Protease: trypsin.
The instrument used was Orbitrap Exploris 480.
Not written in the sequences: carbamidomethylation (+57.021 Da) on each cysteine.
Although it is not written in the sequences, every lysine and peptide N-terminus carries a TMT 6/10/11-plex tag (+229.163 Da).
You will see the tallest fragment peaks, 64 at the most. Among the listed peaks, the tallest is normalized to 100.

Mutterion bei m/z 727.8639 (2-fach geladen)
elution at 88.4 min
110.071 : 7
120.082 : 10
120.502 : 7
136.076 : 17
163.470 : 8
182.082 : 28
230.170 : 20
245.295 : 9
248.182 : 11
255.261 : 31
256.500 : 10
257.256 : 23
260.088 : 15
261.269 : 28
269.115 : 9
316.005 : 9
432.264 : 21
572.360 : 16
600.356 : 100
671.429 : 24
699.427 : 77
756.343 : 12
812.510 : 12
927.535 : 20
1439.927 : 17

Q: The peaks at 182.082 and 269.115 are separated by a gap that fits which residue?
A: The match is serine (S): gap 87.033, residue mass 87.032.

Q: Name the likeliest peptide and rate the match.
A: TTPAVLDSDGSY
Probability correct: 99%

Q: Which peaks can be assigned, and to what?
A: {"b4": 600.356, "b5": 699.427, "y1": 182.082, "a5": 671.429, "b2": 432.264, "b7": 927.535, "intact tag": 230.170, "immonium Y": 136.076, "a4": 572.360, "internal-SDG": 260.088, "b6": 812.510, "y2": 269.115}

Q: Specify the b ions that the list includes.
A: b2, b4, b5, b6 and b7.